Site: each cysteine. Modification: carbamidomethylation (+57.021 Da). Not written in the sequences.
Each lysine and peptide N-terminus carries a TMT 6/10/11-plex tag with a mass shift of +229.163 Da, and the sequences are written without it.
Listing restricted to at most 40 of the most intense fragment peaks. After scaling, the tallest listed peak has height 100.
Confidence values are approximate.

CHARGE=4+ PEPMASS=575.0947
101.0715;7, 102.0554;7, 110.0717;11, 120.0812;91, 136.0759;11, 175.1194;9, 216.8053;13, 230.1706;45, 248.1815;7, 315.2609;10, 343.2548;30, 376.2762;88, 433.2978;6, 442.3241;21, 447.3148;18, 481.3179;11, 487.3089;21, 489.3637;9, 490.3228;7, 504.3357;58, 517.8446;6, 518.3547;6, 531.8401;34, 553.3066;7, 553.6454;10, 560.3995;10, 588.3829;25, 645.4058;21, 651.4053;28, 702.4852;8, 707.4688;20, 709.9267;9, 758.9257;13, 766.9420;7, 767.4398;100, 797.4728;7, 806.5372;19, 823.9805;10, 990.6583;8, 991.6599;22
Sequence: KLFNTLNEDLFQK
Confidence: 99%
PTMs: only the fixed ones
Formula: C98[13C]12H176N21[15N]3O28
Monoisotopic mass: 2296.3400 Da
Precursor mass error: +4.2 ppm
Matched intensity: 67%
Backbone bonds with an ion: 9 of 12
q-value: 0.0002
Protein match: Heat shock 70 kDa protein 13 (Hspa13, O35162)
Protein positions: 368-380
Residues whose order the peaks leave open: K1-N4
Peak identities: 376.2762 (y1), 504.3357 (y2), 651.4053 (y3), 481.3179 (b4 2+), 531.8401 (b5 2+), 588.3829 (b6 2+), 645.4058 (b7 2+), 709.9267 (b8 2+), 767.4398 (b9 2+), 823.9805 (b10 2+), 487.3089 (y2-NH3), 758.9257 (b9-NH3 2+), 101.0715 (imm. Q), 102.0554 (imm. E), 120.0812 (imm. F), 230.1706 (whole tag)

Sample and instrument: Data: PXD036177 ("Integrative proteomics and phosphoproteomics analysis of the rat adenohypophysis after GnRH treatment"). The sample originates from Rattus norvegicus. Sample details: material: adenohypophysis; multiplexed conditions: negative control and GnRH (gonadorelin) treated. Digestion of the proteins employed trypsin. Which instrument and fragmentation? Q Exactive HF and HCD.